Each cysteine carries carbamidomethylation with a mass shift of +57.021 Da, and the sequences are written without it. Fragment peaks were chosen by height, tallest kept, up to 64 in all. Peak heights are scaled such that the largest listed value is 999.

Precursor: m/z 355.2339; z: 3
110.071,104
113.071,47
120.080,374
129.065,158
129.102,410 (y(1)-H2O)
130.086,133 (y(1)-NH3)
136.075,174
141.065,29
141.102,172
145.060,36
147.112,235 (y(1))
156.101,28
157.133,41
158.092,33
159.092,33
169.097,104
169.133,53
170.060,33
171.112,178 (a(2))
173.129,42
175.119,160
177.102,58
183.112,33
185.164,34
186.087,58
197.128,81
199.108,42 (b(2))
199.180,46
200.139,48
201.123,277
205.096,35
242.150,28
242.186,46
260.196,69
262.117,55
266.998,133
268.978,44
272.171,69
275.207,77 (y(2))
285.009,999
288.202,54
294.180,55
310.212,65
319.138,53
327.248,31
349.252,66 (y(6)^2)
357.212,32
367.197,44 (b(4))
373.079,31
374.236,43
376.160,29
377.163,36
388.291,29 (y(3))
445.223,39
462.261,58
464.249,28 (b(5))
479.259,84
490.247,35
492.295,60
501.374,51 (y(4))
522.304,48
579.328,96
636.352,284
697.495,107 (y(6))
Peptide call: TPPAPVLIKK
ID confidence: tentative, 50%
Other possibilities: TPPAPVLLKK [tentative, 50%]
The I/L forms fit the peaks equally well.
Measured neutral mass: 1062.680 Da

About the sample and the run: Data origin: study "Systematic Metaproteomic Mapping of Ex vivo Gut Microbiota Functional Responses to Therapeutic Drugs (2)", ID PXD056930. Conditions of this sample: organism: human gut metagenome; material: feces (ex vivo cultured gut microbiota). Proteins were digested with trypsin. Instrument: Orbitrap Exploris 480; fragmentation: HCD.